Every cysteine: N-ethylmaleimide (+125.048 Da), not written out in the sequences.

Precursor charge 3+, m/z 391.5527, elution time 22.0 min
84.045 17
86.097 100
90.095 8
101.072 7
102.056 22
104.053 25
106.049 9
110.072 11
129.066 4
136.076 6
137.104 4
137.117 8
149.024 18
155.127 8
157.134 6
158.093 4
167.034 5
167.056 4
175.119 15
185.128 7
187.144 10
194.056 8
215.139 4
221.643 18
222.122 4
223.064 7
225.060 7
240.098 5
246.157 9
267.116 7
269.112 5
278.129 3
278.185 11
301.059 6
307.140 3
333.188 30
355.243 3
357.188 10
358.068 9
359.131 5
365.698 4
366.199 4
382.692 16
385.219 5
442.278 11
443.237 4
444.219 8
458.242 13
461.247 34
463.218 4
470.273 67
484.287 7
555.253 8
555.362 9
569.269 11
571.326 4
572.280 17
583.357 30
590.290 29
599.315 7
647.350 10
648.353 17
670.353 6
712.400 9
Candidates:
1. AREIIEQSAR, probability 0.99
Elemental formula: C48H85N17O17
Calculated mass: 1171.6309 Da
Explained intensity: 55%
From protein: RE73310p (CG30493;CG30496;l(2)08492, Q7JRC9)
Location: 616-625
Taxon: Drosophila melanogaster
Precursor neutral mass: 1171.636 Da
Stretches of unproven order: A1-E3
Fragment ions: 84.045 -> imm E-H2O, 86.097 -> imm L/I, 101.072 -> imm Q, 102.056 -> imm E, 158.093 -> y1-NH3, 175.119 -> y1, 222.122 -> y4-H2O^2, 246.157 -> y2, 333.188 -> y3, 357.188 -> b3, 442.278 -> a4, 443.237 -> y4-H2O, 444.219 -> y4-NH3, 461.247 -> y4, 470.273 -> b4, 555.362 -> a5, 572.280 -> y5-H2O, 583.357 -> b5, 590.290 -> y5, 712.400 -> b6

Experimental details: Source organism: Drosophila melanogaster. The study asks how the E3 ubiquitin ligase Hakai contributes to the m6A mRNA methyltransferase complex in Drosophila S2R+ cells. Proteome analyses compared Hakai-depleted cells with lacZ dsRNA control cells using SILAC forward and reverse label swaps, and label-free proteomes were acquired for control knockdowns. Conditions of this sample: strain: S2R+; material: cells; silac mix: Hakai knockdown (heavy) vs lacZ control knockdown (light), forward. Protein digestion was performed with trypsin. Run on Q Exactive Plus, fragmented with HCD.